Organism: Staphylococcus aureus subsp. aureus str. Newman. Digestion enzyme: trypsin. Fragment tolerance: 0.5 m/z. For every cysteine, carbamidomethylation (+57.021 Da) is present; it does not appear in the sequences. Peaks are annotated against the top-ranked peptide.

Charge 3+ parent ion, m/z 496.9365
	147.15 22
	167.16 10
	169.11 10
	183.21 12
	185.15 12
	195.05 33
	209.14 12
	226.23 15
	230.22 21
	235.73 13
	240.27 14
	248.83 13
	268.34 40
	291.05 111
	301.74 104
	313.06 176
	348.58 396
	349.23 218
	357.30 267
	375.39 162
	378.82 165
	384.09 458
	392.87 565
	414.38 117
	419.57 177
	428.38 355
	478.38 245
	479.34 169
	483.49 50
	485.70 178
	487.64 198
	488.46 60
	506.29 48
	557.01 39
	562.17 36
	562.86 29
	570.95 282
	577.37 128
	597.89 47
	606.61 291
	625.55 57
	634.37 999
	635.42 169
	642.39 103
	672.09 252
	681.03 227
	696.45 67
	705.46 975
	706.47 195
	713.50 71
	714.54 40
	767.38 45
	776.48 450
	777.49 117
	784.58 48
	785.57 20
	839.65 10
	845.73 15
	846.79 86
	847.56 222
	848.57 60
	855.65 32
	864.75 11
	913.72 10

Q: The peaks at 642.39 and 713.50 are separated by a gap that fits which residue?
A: Spacing 71.11 -> alanine (A), residue mass 71.04.

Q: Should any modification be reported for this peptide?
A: The answer is no.

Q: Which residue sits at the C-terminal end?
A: Lysine, written K.

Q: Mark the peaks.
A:
147.15 y1
268.34 b2-NH3
349.23 y3
357.30 b6++
384.09 b7-H2O++
392.87 b7++
428.38 b8++
478.38 y4
506.29 b10++
570.95 b11++
577.37 y5
606.61 b12++
634.37 y6
635.42 y6 isotope
642.39 b5
672.09 b13++ or y13-H2O++
681.03 y13++
696.45 b6-NH3
705.46 y7
706.47 y7 isotope
713.50 b6
714.54 b6 isotope
776.48 y8
777.49 y8 isotope
784.58 b7
785.57 b7 isotope
847.56 y9
848.57 y9 isotope
855.65 b8

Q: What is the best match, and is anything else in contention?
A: KRQTQAAAGVEAMK (prob. 99%)

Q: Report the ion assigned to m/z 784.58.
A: At m/z 784.58 the ion is b7, which denotes the first 7 residues (KRQTQAA), charge 1+.